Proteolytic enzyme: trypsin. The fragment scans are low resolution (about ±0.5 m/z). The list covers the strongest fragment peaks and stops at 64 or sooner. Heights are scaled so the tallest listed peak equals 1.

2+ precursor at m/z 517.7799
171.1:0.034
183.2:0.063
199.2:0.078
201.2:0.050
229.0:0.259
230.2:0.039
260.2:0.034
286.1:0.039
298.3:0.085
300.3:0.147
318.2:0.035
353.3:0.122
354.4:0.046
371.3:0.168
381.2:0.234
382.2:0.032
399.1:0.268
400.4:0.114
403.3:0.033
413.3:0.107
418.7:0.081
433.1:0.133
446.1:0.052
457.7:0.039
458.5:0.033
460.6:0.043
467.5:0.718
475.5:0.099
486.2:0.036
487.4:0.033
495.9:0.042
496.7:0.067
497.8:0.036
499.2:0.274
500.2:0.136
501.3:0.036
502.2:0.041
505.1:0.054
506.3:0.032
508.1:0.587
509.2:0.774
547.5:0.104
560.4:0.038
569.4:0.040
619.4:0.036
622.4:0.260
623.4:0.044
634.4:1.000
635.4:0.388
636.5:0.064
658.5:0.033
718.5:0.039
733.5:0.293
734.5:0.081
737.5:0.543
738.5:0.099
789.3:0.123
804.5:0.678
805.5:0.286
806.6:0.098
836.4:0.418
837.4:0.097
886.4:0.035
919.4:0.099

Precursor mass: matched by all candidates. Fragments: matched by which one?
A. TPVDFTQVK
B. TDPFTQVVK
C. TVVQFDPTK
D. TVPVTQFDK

The answer is TPVDFTQVK, option A. In terms of matched b and y ions, the counts are 11 for A, 2 for B, 5 for C and 5 for D.

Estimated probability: 99%
Peak identities:
ion	m/z
prec-H2O^2	509.2
y8^2	467.5
y6	737.5
y7	836.4
y5	622.4
b7	789.3
b4	413.3
y4	475.5
y6 iso1	738.5
y7 iso1	837.4
b3	298.3
b2	199.2
y5 iso1	623.4
b5	560.4
a2	171.1